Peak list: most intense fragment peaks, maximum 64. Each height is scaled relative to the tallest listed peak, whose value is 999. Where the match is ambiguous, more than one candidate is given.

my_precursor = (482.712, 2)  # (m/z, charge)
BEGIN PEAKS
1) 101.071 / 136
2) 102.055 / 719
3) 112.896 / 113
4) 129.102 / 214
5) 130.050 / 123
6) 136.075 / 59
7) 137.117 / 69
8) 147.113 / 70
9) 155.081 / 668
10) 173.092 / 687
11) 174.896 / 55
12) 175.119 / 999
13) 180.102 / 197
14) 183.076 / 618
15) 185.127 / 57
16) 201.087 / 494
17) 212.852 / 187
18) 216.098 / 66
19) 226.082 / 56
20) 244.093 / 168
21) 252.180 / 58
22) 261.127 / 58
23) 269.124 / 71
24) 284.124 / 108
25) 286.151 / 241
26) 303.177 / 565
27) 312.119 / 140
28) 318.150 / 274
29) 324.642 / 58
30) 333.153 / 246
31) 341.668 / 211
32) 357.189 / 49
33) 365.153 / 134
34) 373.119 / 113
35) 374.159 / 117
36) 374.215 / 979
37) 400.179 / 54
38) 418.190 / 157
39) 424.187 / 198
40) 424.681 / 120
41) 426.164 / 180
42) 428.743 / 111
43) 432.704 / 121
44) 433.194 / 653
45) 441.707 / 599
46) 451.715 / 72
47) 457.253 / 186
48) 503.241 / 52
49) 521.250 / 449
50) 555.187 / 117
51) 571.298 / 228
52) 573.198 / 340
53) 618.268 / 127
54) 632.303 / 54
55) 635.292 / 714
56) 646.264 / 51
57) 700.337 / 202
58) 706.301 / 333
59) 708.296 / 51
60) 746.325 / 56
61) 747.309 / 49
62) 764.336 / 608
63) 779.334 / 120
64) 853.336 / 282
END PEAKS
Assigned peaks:
- y(1) +R, 175.119
- y(2) +Q, 303.177
- y(3) +A, 374.215
- y(4) +M(+15.99), 521.250
- y(4)(2+), 261.127
- y(5) +N, 635.292
- y(5)(2+), 318.150
- y(6) +E, 764.336
- y(7)(2+) +A, 418.190
- b(2) +EA, 201.087
- y(2)-17, 286.151
- y(3)-17, 357.189
- y(4)-64, 457.253
- y(4)-18, 503.241
- y(5)-64, 571.298
- y(5)-17, 618.268
- y(6)-64, 700.337
- y(6)-18, 746.325
- y(6)-17, 747.309
- y(6)-17(2+), 374.159
- b(2)-18, 183.076
- b(3)-18, 312.119
- b(4)-18, 426.164
- b(5)-18, 573.198
- a(1), 102.055
- a(2), 173.092
- int. EN-28, 216.098
- int. EN-18, 226.082
- int. EN, 244.093
- Imm-Q, 101.071
Likeliest peptide: EAENM(+15.99)AQR
Confidence: almost certain
Monoisotopic mass: 963.4080 Da
Matched intensity: 63%
Backbone bonds with an ion: 7 of 7

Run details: Sampled organism(s): Homo sapiens. Conditions of this sample: material: cells; strain: 143B.TK- and its rho0 derivative (mixed); method: SILAC labelling, Q Exactive; silac mix: rho0 cells versus parental 143B.TK- cells. Digestion was done with trypsin. Fragmented by HCD.